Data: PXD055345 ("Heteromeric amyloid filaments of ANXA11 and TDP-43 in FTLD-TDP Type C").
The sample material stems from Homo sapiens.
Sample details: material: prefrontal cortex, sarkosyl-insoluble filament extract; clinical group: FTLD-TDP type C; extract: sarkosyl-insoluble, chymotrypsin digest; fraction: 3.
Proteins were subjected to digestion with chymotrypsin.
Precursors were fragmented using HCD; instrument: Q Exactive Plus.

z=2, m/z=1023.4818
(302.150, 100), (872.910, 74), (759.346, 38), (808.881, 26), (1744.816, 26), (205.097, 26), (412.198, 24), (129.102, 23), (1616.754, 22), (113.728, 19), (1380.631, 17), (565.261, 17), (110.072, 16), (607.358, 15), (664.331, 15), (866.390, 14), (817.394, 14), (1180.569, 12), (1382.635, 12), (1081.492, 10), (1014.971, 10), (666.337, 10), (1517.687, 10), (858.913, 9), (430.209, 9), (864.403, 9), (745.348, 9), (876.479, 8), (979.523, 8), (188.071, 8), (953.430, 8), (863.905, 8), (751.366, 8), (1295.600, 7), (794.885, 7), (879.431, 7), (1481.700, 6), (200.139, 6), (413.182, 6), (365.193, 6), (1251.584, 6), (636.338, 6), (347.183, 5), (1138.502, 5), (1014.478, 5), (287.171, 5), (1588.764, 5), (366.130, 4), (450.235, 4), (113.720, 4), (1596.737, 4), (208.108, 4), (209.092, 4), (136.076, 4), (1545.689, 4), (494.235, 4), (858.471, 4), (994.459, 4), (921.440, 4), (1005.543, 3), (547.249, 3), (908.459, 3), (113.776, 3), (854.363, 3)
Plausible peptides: {"KASYDVSDSGQLEHVQPW": "99%"}
Modifications: none; Chemical formula: C90H132N24O31; Monoisotopic mass: 2044.9490 Da; Precursor error: +0.0 ppm; Share of listed intensity explained: 77%; Bond coverage: 15 of 17; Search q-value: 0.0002; Protein match: ATP-dependent 6-phosphofructokinase, platelet type (PFKP, Q01813); Species: Homo sapiens
Fragment matches:
(302.150, 100) "y2", (872.910, 74) "b16++", (759.346, 38) "b14++", (808.881, 26) "b15++", (1744.816, 26) "b16", (205.097, 26) "y1", (412.198, 24) "y3-H2O", (129.102, 23) "n/a", (1616.754, 22) "b15", (113.728, 19) "n/a", (1380.631, 17) "b13", (565.261, 17) "b5", (110.072, 16) "H immonium", (607.358, 15) "n/a", (664.331, 15) "b6", (866.390, 14) "b8", (817.394, 14) "n/a", (1180.569, 12) "y10", (1382.635, 12) "y12", (1081.492, 10) "n/a", (1014.971, 10) "prec-NH3++", (666.337, 10) "y5", (1517.687, 10) "b14", (858.913, 9) "n/a", (430.209, 9) "y3", (864.403, 9) "b16-NH3++", (745.348, 9) "n/a", (876.479, 8) "n/a", (979.523, 8) "n/a", (188.071, 8) "n/a", (953.430, 8) "b9", (863.905, 8) "b16-H2O++", (751.366, 8) "b7", (1295.600, 7) "y11", (794.885, 7) "n/a", (879.431, 7) "n/a", (1481.700, 6) "y13", (200.139, 6) "b2", (413.182, 6) "y3-NH3", (365.193, 6) "HVQ internal", (1251.584, 6) "b12", (636.338, 6) "a6", (347.183, 5) "n/a", (1138.502, 5) "b11", (1014.478, 5) "prec-H2O++", (287.171, 5) "b3", (1588.764, 5) "a15", (366.130, 4) "SYD internal", (450.235, 4) "b4", (113.720, 4) "n/a", (1596.737, 4) "y14", (208.108, 4) "n/a", (209.092, 4) "n/a", (136.076, 4) "Y immonium", (1545.689, 4) "n/a", (494.235, 4) "EHVQ internal", (858.471, 4) "n/a", (994.459, 4) "n/a", (921.440, 4) "b17++", (1005.543, 3) "n/a", (547.249, 3) "b5-H2O", (908.459, 3) "y7", (113.776, 3) "n/a", (854.363, 3) "n/a"